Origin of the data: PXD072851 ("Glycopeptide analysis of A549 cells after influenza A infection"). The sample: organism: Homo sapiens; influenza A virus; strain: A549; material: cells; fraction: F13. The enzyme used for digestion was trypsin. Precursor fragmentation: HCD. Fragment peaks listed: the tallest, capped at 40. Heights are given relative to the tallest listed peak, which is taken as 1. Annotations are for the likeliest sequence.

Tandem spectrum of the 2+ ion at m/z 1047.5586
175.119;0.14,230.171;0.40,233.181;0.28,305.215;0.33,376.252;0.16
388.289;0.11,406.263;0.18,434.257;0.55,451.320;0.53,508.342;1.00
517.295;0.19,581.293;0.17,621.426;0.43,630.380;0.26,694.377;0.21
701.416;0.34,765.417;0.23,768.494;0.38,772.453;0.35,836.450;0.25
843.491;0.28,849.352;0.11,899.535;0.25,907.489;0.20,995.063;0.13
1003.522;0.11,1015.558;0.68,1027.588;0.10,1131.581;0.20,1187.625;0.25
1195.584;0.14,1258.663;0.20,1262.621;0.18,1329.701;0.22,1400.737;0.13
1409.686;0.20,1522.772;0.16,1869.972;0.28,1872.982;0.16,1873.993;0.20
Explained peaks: y1 = 451.320 | y2 = 508.342 | y3 = 621.426 | y4 = 768.494 | y5 = 899.535 | y6 = 1027.588 | y7 = 1187.625 | y8 = 1258.663 | y9 = 1329.701 | y10 = 1400.737 | b1 = 434.257 | b2 = 581.293 | b3 = 694.377 | b4 = 765.417 | b5 = 836.450 | b6 = 907.489 | b8 = 1195.584 | b2-CH4SO = 517.295 | b3-CH4SO = 630.380 | b4-CH4SO = 701.416 | b5-CH4SO = 772.453 | b6-CH4SO = 843.491 | b7-CH4SO = 1003.522 | b8-CH4SO = 1131.581 | b9-CH4SO = 1262.621 | b10-CH4SO = 1409.686 | b11-CH4SO = 1522.772 | a1 = 406.263 | parent-CH4SO++ = 1015.558 | intact tag = 305.215
Best match: (tmtpro)-EM(ox)LAAAC(cam)QMFLGK(tmtpro) (confident)
PTMs: a TMTpro tag on the N-terminus, oxidation on M2, carbamidomethylation on C7 and a TMTpro tag on K13 | Formula: C79[13C]14H154N18[15N]4O25S3 | Calculated monoisotopic mass: 2093.0969 Da | Protein's organism: Homo sapiens | Measured neutral mass: 2093.103 Da